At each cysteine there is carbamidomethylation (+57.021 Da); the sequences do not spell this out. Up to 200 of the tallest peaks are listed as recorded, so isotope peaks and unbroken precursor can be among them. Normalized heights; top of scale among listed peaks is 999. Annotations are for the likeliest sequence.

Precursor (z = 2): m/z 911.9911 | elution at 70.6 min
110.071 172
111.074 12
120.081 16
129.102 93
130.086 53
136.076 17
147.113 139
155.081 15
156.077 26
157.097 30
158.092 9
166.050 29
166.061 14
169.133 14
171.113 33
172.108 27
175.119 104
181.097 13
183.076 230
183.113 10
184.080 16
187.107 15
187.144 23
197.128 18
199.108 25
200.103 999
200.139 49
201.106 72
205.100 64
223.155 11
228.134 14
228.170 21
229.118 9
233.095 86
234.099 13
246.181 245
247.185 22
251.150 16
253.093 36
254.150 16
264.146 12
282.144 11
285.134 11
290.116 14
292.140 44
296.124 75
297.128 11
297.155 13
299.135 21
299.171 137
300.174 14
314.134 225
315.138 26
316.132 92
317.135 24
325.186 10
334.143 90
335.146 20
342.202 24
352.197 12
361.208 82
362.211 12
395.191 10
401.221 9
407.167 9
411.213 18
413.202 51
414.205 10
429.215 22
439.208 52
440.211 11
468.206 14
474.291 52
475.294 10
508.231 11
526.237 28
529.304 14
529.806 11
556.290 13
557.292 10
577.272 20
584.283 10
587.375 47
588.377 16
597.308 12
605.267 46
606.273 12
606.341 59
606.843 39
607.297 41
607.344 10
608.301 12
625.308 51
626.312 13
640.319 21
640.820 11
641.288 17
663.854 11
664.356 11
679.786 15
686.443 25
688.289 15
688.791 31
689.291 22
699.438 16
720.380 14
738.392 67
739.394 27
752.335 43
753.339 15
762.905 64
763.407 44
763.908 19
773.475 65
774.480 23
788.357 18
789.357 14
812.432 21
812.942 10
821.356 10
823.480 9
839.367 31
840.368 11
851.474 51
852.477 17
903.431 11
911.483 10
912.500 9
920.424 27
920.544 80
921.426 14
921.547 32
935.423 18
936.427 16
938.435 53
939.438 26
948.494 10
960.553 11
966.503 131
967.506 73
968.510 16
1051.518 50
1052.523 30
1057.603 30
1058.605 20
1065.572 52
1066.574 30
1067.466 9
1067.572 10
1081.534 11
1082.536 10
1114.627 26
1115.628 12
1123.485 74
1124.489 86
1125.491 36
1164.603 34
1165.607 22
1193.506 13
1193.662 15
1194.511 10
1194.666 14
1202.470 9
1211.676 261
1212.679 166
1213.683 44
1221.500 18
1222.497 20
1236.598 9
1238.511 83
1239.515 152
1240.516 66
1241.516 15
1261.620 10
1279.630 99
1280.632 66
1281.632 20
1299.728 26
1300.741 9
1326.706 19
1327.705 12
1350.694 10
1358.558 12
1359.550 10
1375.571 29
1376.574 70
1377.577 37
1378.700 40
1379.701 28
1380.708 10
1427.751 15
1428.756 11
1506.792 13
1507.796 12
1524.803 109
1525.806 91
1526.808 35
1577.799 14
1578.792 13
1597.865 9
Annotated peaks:
147.113 → y1
246.181 → y2
361.208 → y3
474.291 → y4
587.375 → y5
686.443 → y6
773.475 → y7
920.544 → y8
1057.603 → y9
529.304 → y9++
1114.627 → y10
1211.676 → y11
606.341 → y11++
1326.706 → y12
663.854 → y12++
1427.751 → y13
1524.803 → y14
762.905 → y14++
812.432 → y15++
200.103 → b2
299.171 → b3
903.431 → b9
1236.598 → b12
1577.799 → b15
129.102 → y1-H2O
130.086 → y1-NH3
228.170 → y2-H2O
1193.662 → y11-H2O
1506.792 → y14-H2O
183.076 → b2-NH3
282.144 → b3-NH3
172.108 → a2
155.081 → int(PG)
169.133 → int(VP-CO)
171.113 → int(PT-CO)
181.097 → int(PT-H2O)
187.107 → int(SV)
197.128 → int(VP)
199.108 → int(PT)
200.139 → int(QV-CO)
228.134 → int(QV)
229.118 → int(LD)
285.134 → int(HF)
292.140 → int(PGH)
296.124 → int(PTD-H2O)
314.134 → int(PTD)
325.186 → int(QVP)
342.202 → int(LLD)
407.167 → int(DPGH)
413.202 → int(VPTD)
439.208 → int(PGHF)
468.206 → int(PTDPG)
526.237 → int(PGHFS)
605.267 → int(PTDPGH)
625.308 → int(PGHFSV)
110.071 → imm H
120.081 → imm F
111.074 → imm H 13C
184.080 → b2-NH3 13C
201.106 → b2 13C
247.185 → y2 13C
297.128 → int(PTD-H2O) 13C
300.174 → b3 13C
315.138 → int(PTD) 13C
362.211 → y3 13C
414.205 → int(VPTD) 13C
440.211 → int(PGHF) 13C
475.294 → y4 13C
529.806 → y9++ 13C
588.377 → y5 13C
606.273 → int(PTDPGH) 13C
606.843 → y11++ 13C
607.344 → y11++ 13C2
626.312 → int(PGHFSV) 13C
664.356 → y12++ 13C
763.407 → y14++ 13C
763.908 → y14++ 13C2
774.480 → y7 13C
921.547 → y8 13C
1058.605 → y9 13C
1115.628 → y10 13C
1194.666 → y11-H2O 13C
1212.679 → y11 13C
1213.683 → y11 13C2
1327.705 → y12 13C
1428.756 → y13 13C
1507.796 → y14-H2O 13C
1525.806 → y14 13C
1526.808 → y14 13C2
1578.792 → b15 13C
Proposed peptides: {"AQVPTDPGHFSVLLDVK": 0.99}
Modified residues: none; Elemental formula: C83H131N21O25; Monoisotopic mass: 1821.9625 Da; Mass error: +2.8 ppm; Share of listed intensity explained: 60%; Protein: Heat shock protein beta-6 (HSPB6, O14558); Position in protein: 65-81; Protein's organism: Homo sapiens; Residues the ladder does not order: A1-Q2

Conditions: Sample origin: Homo sapiens. Recorded for this sample: clinical group: histologically normal; time: adult; material: rectum; extract: basic reversed-phase peptide fractionation; method: basic reversed-phase fractionation, LTQ Orbitrap Elite; fraction: 19. The peptide ions were fragmented by HCD.